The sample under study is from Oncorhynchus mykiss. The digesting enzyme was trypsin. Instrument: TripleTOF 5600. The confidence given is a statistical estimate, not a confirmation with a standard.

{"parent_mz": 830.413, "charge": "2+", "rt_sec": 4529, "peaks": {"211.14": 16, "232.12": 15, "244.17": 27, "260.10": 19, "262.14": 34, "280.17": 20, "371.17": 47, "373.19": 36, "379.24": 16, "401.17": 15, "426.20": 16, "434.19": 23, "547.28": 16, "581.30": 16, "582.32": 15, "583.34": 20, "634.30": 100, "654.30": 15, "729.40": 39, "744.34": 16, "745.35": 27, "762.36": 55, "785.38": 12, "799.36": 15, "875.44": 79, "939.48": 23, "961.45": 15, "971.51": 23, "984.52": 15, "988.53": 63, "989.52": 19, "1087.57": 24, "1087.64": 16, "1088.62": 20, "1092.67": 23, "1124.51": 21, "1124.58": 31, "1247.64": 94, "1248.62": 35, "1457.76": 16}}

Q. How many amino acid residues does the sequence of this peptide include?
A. Its length is 15 residues.

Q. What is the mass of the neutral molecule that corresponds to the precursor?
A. 1658.811 Da, the result of (m/z minus 1.00728) times 2.

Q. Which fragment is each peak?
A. 634.30 (y6), 1247.64 (y11), 875.44 (y8), 988.53 (y9), 762.36 (y7), 729.40 (y13^2), 373.19 (int(LC(cam)V)), 262.14 (y2), 434.19 (y4), 971.51 (y9-NH3), 1457.76 (y13), 547.28 (y5), 654.30 (b6-H2O), 785.38 (b7)

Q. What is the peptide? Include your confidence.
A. SDPLC(cam)VLLQSIGDDK
Estimated confidence: firm

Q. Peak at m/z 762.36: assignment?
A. The ion y7 accounts for m/z 762.36: the last 7 residues (QSIGDDK), charge 1+.

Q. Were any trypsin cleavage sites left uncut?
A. Zero.